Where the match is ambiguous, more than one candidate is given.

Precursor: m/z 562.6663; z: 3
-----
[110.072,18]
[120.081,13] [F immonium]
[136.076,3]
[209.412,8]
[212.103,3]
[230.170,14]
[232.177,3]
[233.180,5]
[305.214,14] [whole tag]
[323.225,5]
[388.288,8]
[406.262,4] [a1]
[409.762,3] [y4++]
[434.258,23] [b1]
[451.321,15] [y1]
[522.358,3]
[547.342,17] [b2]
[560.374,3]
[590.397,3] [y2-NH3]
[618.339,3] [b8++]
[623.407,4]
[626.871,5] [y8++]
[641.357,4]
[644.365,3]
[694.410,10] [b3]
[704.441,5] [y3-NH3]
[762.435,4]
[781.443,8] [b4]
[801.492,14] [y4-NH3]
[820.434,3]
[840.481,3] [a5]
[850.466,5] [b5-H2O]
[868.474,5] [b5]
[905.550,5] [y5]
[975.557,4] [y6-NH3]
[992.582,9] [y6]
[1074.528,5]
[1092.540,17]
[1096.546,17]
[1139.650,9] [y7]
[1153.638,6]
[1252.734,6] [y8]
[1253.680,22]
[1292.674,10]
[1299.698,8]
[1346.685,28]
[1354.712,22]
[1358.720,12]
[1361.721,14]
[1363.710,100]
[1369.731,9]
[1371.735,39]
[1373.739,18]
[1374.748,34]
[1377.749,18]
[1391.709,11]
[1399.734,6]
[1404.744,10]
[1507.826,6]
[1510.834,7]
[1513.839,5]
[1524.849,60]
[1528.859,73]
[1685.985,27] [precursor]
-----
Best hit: (+304.21)-EIFSSPNRK(+304.21) (0.99)
PTMs: a TMTpro tag on the N-terminus and a TMTpro tag on K9 | Theoretical neutral mass: 1684.9757 Da | Precursor mass error: +0.8 ppm | Cleavages seen: 6 of 8 | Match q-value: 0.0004 | Measured neutral mass: 1684.977 Da | Residues whose order the peaks leave open: P6-R8

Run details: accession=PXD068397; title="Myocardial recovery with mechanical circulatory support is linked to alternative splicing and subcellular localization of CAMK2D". The sample under study is from Homo sapiens. The digest was prepared with trypsin. Instrument of acquisition: Q Exactive HF-X. Charge deconvolution was applied to those fragments whose charge was readable.